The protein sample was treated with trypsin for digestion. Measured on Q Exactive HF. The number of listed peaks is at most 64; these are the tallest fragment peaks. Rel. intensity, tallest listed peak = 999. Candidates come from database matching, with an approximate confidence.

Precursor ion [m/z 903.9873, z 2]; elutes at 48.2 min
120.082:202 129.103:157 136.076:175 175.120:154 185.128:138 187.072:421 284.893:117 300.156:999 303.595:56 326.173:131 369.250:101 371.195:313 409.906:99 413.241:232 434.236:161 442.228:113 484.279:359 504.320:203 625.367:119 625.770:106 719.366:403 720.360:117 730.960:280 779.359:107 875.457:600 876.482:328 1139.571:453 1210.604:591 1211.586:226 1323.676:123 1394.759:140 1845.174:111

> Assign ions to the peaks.
175.12 [y(1) +R] | 434.24 [y(4) +SAT] | 719.37 [y(7) +GVE] | 875.46 [y(9) +GV] | 1139.57 [y(11) +TY] | 1210.60 [y(12) +A] | 1323.68 [y(13) +L] | 187.07 [b(2) +DA] | 300.16 [b(3) +L] | 413.24 [b(4) +L] | 484.28 [b(5) +A] | 185.13 [internal AL] | 369.25 [internal ALLA] | 136.08 [Imm-Y]

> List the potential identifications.
DALLALATYGVGVESATR
ID confidence: confident, 99%

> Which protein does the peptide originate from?
Large helicase-related protein (PF1504, Q8U0T0), residues 934 to 951.

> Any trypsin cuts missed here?
None present.